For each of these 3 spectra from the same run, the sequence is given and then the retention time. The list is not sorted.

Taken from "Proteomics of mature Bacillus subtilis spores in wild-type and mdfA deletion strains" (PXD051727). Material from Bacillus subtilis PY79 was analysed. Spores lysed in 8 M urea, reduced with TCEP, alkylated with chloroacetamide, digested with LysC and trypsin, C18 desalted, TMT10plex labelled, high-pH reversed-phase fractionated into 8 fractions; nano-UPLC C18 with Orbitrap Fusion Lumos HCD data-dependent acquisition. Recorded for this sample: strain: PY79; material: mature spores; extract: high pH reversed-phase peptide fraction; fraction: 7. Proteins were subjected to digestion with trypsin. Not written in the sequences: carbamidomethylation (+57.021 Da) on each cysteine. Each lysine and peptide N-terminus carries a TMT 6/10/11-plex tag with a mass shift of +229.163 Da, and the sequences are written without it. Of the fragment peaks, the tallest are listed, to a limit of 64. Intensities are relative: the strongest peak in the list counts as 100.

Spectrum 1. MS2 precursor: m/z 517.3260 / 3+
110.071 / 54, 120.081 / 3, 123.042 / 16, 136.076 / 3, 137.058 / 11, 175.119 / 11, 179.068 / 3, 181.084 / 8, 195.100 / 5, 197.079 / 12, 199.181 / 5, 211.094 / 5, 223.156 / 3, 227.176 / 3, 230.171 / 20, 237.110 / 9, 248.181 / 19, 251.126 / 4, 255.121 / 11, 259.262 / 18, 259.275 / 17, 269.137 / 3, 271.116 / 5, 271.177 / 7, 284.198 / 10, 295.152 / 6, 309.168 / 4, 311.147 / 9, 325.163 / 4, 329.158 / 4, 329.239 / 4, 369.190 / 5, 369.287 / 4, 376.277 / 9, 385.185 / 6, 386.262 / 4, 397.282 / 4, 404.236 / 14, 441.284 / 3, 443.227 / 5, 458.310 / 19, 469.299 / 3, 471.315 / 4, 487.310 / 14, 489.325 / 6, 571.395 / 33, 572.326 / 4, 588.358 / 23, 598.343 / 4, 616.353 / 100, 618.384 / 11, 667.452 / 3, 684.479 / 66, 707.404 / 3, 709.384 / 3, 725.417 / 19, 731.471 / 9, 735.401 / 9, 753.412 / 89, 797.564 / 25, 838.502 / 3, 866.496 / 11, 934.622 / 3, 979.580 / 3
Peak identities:
y1 +R: 175.12
y4 +GLI: 458.31
y5 +L: 571.40
y6 +L: 684.48
y7 +I: 797.56
y8 +H: 934.62
b1 +V: 329.24
b2 +G: 386.26
b3 +T: 487.31
b4 +E: 616.35
b5 +H: 753.41
b6 +I: 866.50
b7 +L: 979.58
y2-NH3: 271.18
y4-NH3: 441.28
y6-NH3: 667.45
b3-H2O: 469.30
b4-H2O: 598.34
b5-H2O: 735.40
a4: 588.36
a5: 725.42
a6: 838.50
IL-CO internal: 199.18
IL internal: 227.18
LLG internal: 284.20
ILLG internal: 397.28
immonium H: 110.07
intact tag: 230.17
Peptide: VGTEHILLGLIR
Assignment confidence: 0.99
Competing matches: nothing close
Eluted at 78.9 min

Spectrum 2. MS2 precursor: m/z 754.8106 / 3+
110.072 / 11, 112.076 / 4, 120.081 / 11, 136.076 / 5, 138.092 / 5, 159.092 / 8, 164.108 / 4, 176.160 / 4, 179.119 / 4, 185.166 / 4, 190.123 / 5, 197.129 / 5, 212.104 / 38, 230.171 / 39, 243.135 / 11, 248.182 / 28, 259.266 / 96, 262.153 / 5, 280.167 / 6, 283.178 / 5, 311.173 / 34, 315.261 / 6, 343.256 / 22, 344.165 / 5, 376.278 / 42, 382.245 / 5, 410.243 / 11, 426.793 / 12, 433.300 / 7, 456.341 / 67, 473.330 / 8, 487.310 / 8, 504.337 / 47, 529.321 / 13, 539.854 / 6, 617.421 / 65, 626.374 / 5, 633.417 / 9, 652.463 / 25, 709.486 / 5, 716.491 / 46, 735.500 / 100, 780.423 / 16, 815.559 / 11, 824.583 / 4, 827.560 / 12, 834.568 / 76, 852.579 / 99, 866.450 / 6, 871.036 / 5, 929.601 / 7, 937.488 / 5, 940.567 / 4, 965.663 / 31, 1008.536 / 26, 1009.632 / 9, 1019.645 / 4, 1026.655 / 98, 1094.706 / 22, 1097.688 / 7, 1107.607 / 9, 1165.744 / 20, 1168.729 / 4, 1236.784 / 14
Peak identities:
y1 +K: 376.28
y2 +Q: 504.34
y3 +L: 617.42
y4 +V: 716.49
y5 +V: 815.56
y6 +N: 929.60
y7 +P: 1026.66
y8 +A: 1097.69
y9 +A: 1168.73
b1 +L: 343.26
b2 +I: 456.34
b4 +PV: 652.46
b6 +TV: 852.58
b7 +I: 965.66
b8 +E: 1094.71
b9 +A: 1165.74
b10 +A: 1236.78
y2-NH3: 487.31
y7-NH3: 1009.63
b5-H2O: 735.50
b6-H2O: 834.57
a1: 315.26
a6: 824.58
PV internal: 197.13
PN internal: 212.10
IE internal: 243.14
PNV internal: 311.17
PNVV internal: 410.24
intact tag: 230.17
Peptide: LIPVTVIEAAPNVVLQK
Assignment confidence: 0.99
Competing matches: nothing close
Eluted at 106.0 min

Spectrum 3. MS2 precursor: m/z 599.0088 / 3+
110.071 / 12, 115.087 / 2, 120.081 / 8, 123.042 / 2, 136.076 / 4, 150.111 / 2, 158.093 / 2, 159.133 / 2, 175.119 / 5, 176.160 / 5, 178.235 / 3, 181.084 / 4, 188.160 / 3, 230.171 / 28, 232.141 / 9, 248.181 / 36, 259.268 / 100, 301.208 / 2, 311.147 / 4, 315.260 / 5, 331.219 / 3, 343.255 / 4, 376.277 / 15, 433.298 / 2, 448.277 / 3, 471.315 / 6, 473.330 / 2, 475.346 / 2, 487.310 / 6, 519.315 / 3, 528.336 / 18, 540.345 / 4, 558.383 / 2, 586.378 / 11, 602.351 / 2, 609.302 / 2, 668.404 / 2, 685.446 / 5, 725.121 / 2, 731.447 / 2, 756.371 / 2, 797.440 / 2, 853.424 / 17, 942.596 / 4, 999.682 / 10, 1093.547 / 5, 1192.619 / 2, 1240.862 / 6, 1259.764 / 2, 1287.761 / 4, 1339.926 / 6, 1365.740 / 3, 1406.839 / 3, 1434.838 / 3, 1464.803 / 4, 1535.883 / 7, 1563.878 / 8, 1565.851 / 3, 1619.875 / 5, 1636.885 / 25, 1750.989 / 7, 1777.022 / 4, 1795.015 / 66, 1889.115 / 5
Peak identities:
y1 +R: 175.12
y2 +G: 232.14
y5 +TFE: 609.30
y6 +F: 756.37
y7 +P: 853.42
y12: 1365.74
y13 +V: 1464.80
b1 +T: 331.22
b3 +VG: 487.31
b4 +V: 586.38
b5 +V: 685.45
b7 +TR: 942.60
b10 +PFT: 1287.76
b11 +F: 1434.84
b12 +E: 1563.88
y1-NH3: 158.09
y9-NH3: 1093.55
y10-NH3: 1192.62
a4: 558.38
a10: 1259.76
a11: 1406.84
a12: 1535.88
p: 1795.02
immonium F: 120.08
intact tag: 230.17
Peptide: TVGVVTRPFTFEGR
Assignment confidence: 0.99
Competing matches: nothing close
Eluted at 60.9 min